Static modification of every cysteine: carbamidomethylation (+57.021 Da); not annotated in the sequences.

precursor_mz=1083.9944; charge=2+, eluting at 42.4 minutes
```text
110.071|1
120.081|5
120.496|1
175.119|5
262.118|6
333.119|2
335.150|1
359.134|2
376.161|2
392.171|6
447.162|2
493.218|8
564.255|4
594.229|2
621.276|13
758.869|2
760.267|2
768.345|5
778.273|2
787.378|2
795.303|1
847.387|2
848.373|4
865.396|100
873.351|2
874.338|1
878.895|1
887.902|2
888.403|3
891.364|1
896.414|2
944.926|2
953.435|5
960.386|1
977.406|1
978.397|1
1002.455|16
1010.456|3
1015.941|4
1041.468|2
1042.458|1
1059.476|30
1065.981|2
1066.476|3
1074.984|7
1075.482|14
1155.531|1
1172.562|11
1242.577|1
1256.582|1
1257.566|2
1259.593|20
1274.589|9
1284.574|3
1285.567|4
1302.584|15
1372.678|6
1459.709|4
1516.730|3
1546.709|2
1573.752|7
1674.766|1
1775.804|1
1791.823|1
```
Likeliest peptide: FNNW[Dioxidation]GGSLSLGHPFGATGCR [0.90]
Elemental formula: C94H135N29O29S
Precursor error: +1.9 ppm
Intensity explained: 94%
Cleavages seen: 19 of 19
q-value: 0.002
Source protein: Trifunctional enzyme subunit beta, mitochondrial (HADHB, P55084)
Residues: 417-436
Organism: Homo sapiens
Precursor neutral mass: 2165.974 Da
Order not shown by the fragments: none
Annotation:
175.119: y_1
335.150: y_2
392.171: y_3
493.218: y_4
564.255: y_5
621.276: y_6
768.345: y_7
865.396: y_8
1002.455: y_9
1059.476: y_10
1172.562: y_11
1259.593: y_12
1372.678: y_13
1459.709: y_14
1516.730: y_15
758.869: y_15^2
1573.752: y_16
787.378: y_16^2
1791.823: y_17
896.414: y_17^2
953.435: y_18^2
1010.456: y_19^2
262.118: b_2
376.161: b_3
594.229: b_4
795.303: b_7
1302.584: b_12
1546.709: b_14
1674.766: b_16
1775.804: b_17
888.403: b_17^2
847.387: y_8-18
848.373: y_8-17
1041.468: y_10-18
1042.458: y_10-17
1155.531: y_11-17
1242.577: y_12-17
887.902: y_17-17^2
944.926: y_18-17^2
359.134: b_3-17
778.273: b_7-17
891.364: b_8-17
977.406: b_9-18
978.397: b_9-17
1284.574: b_12-18
1285.567: b_12-17
1274.589: a_12
1074.984: prec-18^2
1075.482: prec-17^2
333.119: NW[Dioxidation] internal
447.162: NNW[Dioxidation] internal
110.071: immonium H
120.081: immonium F

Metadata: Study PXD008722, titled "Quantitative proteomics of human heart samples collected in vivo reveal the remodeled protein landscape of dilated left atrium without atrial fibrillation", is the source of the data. The origin of the sample is Homo sapiens. Sample details: material: right atrium biopsy; clinical group: mitral valve regurgitation; fraction: 6. Enzyme used for proteolysis: trypsin. Instrument and fragmentation method: Q Exactive, HCD.